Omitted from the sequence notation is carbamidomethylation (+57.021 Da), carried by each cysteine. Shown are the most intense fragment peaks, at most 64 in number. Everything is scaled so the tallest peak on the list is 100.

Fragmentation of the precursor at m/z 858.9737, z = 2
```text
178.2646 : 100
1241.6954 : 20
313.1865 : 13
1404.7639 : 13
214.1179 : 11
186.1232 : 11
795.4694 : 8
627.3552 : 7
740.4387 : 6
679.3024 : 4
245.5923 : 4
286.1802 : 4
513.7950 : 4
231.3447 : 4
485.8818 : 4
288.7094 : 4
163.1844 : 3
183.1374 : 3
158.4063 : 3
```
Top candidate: NVVYPLYQLGGPQLR
Match probability: 0.90
Mass error: -1.8 ppm | Explained intensity: 36% | Bond coverage: 5 of 14 | Residues the ladder does not order: N1-V2, P5-Q8, G10-R15
Assigned peaks:
- a2, 186.1232
- b2, 214.1179
- b3, 313.1865
- y6, 627.3552
- y7, 740.4387
- y11, 1241.6954
- y12, 1404.7639

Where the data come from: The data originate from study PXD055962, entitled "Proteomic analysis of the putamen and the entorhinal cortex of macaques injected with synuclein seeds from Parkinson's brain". The sample: organism: Papio (baboon). Proteins were digested with trypsin. The instrument in this experiment was Orbitrap Fusion Lumos; ions were fragmented by HCD.